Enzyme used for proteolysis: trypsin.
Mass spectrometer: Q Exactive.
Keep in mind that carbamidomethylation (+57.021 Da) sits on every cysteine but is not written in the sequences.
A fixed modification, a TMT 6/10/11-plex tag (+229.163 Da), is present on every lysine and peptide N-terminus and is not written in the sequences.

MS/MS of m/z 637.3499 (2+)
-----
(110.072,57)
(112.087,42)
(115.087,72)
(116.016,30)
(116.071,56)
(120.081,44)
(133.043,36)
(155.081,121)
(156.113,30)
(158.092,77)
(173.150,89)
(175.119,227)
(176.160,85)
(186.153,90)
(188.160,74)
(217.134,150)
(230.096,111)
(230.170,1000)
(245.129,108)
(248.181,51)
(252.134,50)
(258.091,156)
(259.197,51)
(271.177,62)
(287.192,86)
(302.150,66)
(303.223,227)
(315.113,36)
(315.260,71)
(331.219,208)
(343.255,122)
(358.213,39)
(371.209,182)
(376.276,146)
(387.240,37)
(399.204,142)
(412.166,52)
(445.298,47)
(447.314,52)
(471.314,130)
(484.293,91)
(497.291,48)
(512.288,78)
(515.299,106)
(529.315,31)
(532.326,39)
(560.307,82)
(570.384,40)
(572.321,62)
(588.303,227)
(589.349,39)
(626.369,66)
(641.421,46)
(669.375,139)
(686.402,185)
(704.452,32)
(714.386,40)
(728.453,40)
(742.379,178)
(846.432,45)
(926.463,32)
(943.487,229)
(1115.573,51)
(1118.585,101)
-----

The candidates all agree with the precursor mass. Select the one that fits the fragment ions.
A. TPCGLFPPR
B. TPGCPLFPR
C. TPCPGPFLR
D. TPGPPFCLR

Option C: TPCPGPFLR.

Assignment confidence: very strong
Peak annotations: 112.087 (immonium R-NH3); 120.081 (immonium F); 133.043 (immonium C(cam)); 158.092 (y_1-NH3); 175.119 (y_1); 230.170 (intact tag); 252.134 (internal PGP); 271.177 (y_2-NH3); 302.150 (internal GPF); 303.223 (a_1); 315.113 (internal CPG); 331.219 (b_1); 358.213 (internal PFL); 399.204 (internal PGPF); 412.166 (internal PCPG); 512.288 (internal PGPFL); 515.299 (y_4-NH3); 532.326 (y_4); 560.307 (a_3); 572.321 (y_5-NH3); 588.303 (b_3); 589.349 (y_5); 669.375 (y_6-NH3); 686.402 (y_6); 714.386 (a_5); 742.379 (b_5); 846.432 (y_7); 926.463 (y_8-NH3); 943.487 (y_8)